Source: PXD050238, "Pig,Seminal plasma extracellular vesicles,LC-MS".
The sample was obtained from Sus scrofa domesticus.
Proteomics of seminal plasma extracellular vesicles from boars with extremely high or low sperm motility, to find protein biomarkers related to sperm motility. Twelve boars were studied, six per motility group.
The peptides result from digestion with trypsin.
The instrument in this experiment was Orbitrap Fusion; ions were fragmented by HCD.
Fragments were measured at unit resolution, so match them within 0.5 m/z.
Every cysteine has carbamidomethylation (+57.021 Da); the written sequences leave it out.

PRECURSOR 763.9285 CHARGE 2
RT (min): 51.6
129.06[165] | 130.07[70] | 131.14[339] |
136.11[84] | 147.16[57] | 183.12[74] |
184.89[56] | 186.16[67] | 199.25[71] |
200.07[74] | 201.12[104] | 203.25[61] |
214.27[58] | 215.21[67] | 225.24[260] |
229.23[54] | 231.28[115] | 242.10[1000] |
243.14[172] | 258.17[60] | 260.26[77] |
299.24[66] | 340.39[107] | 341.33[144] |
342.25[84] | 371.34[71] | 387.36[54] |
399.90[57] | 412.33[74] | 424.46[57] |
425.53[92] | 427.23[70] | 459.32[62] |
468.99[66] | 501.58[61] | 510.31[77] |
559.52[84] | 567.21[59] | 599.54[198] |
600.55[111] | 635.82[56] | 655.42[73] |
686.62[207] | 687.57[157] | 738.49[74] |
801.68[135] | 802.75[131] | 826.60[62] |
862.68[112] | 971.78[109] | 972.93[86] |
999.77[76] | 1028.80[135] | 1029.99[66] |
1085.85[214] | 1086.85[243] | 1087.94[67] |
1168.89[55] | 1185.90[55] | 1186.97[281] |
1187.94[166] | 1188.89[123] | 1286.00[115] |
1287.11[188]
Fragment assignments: [(147.16, "y(1)"), (214.27, "a(2)"), (225.24, "b(2)-NH3"), (242.10, "b(2)"), (260.26, "y(2)"), (341.33, "b(3)"), (371.34, "y(3)-H2O"), (424.46, "b(4)-H2O"), (425.53, "b(4)-NH3"), (599.54, "y(5)"), (686.62, "y(6)"), (801.68, "y(7)"), (971.78, "y(9)"), (972.93, "y(9) iso1"), (1028.80, "y(10)"), (1029.99, "y(10) iso1"), (1085.85, "y(11)"), (1168.89, "y(12)-H2O"), (1186.97, "y(12)"), (1187.94, "y(12) iso1"), (1286.00, "y(13)")]
First choice: LQVTGGGIN[Deamidated]SPLEIK
Estimated confidence: probable
Other candidates: none in contention
PTMs: deamidation on N9
Formula: C67H115N17O23
Theoretical neutral mass: 1525.8352 Da
Mass error: +4.8 ppm
Precursor neutral mass: 1525.842 Da